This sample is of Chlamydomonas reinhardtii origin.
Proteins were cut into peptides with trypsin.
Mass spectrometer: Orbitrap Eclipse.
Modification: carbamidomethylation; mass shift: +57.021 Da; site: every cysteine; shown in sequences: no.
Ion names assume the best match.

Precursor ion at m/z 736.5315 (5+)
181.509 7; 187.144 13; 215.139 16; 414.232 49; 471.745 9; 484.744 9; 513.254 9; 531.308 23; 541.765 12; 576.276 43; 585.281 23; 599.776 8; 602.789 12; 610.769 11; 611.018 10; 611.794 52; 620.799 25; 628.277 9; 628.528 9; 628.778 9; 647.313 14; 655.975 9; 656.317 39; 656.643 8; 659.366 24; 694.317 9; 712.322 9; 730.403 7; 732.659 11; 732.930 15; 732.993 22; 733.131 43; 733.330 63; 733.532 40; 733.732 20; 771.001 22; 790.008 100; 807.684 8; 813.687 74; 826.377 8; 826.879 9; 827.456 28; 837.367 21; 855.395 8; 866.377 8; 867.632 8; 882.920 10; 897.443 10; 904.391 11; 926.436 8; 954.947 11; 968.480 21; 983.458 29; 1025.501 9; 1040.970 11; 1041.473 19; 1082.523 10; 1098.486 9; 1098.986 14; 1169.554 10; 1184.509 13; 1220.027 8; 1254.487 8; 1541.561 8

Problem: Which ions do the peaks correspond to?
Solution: 531.308 (y4) | 659.366 (y6) | 730.403 (y7) | 827.456 (y8) | 414.232 (y8^2) | 471.745 (y9^2) | 712.322 (y14^2) | 826.377 (y16^2) | 882.920 (y17^2) | 926.436 (y18^2) | 954.947 (y19^2) | 983.458 (y20^2) | 655.975 (y20^3) | 1040.970 (y21^2) | 694.317 (y21^3) | 1098.486 (y22^2) | 732.659 (y22^3) | 771.001 (y23^3) | 1184.509 (y24^2) | 790.008 (y24^3) | 1220.027 (y25^2) | 813.687 (y25^3) | 837.367 (y26^3) | 866.377 (y27^3) | 904.391 (y29^3) | 215.139 (b2) | 897.443 (b10) | 968.480 (b11) | 484.744 (b11^2) | 1025.501 (b12) | 513.254 (b12^2) | 1082.523 (b13) | 541.765 (b13^2) | 1169.554 (b14) | 585.281 (b14^2) | 620.799 (b15^2) | 656.317 (b16^2) | 576.276 (b14-H2O^2) | 611.794 (b15-H2O^2) | 647.313 (b16-H2O^2) | 733.330 (b18-H2O^2) | 187.144 (a2) | 732.930 (precursor-H2O^5) | 733.131 (precursor-NH3^5) | 732.993 (y22^3 13C) | 826.879 (y16^2 13C) | 1041.473 (y21^2 13C) | 1098.986 (y22^2 13C)

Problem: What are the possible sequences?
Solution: ITATSHAGSAAGGSAAGDDDGGSIDLHGDGDDPAGAPMRK - 0.99

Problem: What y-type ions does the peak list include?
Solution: y4, y6, y7, y8, y9, y14, y16, y17, y18, y19, y20, y21, y22, y23, y24, y25, y26, y27 and y29.

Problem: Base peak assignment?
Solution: m/z 790.008: y24^3, the last 24 residues (GDDDGGSIDLHGDGDDPAGAPMRK), charge 3+.

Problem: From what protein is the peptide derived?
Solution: Uncharacterized protein (CHLRE_16g658725v5, A0A2K3CTD3), residues 89 to 128.

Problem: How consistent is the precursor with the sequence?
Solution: Taking 736.5322 as the calculated m/z, the error equals -1.0 ppm.